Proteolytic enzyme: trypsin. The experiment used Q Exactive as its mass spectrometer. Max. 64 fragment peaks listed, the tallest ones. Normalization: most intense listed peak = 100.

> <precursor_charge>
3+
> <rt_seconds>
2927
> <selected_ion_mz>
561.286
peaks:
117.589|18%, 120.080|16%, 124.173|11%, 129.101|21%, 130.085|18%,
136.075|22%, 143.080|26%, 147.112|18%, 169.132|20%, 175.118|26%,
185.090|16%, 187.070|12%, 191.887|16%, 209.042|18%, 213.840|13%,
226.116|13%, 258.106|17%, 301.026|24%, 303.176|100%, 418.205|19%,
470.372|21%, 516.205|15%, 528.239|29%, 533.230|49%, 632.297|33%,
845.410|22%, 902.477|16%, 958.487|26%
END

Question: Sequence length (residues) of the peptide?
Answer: 15 residues.

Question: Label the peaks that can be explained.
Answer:
mz,ion
143.080,b2
175.118,y1
226.116,int. QP
258.106,int. QE
303.176,y2
418.205,y3
516.205,y4-NH3
528.239,b5
533.230,y4
632.297,y5
845.410,y7
958.487,y8

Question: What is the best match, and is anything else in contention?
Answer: AAQEQPVLNVVDDQR
Conf.: 99%

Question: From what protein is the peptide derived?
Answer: dTDP-4-dehydrorhamnose reductase (rfbD, A0A0K2GG00), residues 163 to 177.

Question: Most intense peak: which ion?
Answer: The ion at m/z 303.176 is y2, corresponding to the last 2 residues (QR), charge 1+.

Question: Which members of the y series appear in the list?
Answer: y1, y2, y3, y4, y5, y7 and y8.